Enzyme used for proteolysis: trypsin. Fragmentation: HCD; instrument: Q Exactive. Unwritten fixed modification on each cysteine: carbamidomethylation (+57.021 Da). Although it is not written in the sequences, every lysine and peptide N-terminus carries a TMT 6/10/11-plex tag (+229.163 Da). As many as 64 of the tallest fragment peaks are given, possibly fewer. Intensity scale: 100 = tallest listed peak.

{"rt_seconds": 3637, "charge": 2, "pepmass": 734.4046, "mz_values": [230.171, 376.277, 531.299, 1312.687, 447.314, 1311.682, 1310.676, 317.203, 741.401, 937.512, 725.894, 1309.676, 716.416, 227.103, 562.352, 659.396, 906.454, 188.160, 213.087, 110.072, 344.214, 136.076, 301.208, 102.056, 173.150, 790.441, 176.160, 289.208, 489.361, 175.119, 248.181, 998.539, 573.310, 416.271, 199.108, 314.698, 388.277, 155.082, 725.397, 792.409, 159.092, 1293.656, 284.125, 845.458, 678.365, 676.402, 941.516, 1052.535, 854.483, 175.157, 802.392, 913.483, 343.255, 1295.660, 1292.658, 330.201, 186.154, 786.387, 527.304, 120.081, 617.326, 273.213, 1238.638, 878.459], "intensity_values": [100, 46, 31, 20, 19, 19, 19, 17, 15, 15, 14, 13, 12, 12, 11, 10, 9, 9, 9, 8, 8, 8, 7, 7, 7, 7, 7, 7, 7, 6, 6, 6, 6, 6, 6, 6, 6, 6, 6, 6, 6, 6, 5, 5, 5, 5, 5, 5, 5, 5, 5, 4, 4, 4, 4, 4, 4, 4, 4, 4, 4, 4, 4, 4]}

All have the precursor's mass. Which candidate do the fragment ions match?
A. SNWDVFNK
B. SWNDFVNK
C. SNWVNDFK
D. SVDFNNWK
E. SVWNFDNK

Option D: SVDFNNWK. A count of matched b and y ions gives 3 for A, 3 for B, 3 for C, 12 for D and 4 for E.

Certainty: 0.99
Annotation: 120.081 -> immonium F, 159.092 -> immonium W, 230.171 -> whole tag, 289.208 -> a1, 317.203 -> b1, 376.277 -> y1, 388.277 -> a2, 416.271 -> b2, 531.299 -> b3, 562.352 -> y2, 676.402 -> y3, 678.365 -> b4, 725.397 -> parent-H2O(2+), 725.894 -> parent-NH3(2+), 790.441 -> y4, 792.409 -> b5, 878.459 -> a6, 906.454 -> b6, 937.512 -> y5, 1052.535 -> y6